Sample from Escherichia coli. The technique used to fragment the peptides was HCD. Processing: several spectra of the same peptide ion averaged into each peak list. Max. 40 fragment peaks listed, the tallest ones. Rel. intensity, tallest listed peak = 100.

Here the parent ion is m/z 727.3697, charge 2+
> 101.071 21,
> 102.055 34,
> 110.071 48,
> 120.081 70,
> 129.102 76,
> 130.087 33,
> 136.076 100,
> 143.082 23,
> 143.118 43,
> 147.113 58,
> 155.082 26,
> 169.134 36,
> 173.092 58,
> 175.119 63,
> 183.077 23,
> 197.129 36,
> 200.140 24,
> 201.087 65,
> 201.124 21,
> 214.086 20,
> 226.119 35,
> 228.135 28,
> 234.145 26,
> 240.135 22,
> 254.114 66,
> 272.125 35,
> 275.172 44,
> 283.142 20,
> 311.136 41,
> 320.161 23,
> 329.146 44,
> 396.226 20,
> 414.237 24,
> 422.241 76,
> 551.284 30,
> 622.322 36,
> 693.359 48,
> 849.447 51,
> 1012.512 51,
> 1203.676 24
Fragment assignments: 147.113 = y1; 275.172 = y3; 422.241 = y4; 551.284 = y5; 622.322 = y6; 693.359 = y7; 849.447 = y9; 1012.512 = y10; 201.087 = b2; 272.125 = b3; 329.146 = b4; 129.102 = y1-H2O; 130.087 = y1-NH3; 200.140 = y2-H2O; 201.124 = y2-NH3; 183.077 = b2-H2O; 254.114 = b3-H2O; 311.136 = b4-H2O; 102.055 = a1; 173.092 = a2; 143.082 = int(AA); 228.135 = int(GVA); 320.161 = int(YGV); 120.081 = imm F; 136.076 = imm Y
Peptide candidates:
* EAAGIYGVAAEFGAK: near certain
Mods: none | Residues whose order the peaks leave open: E1-A2, G7-V8, G13-A14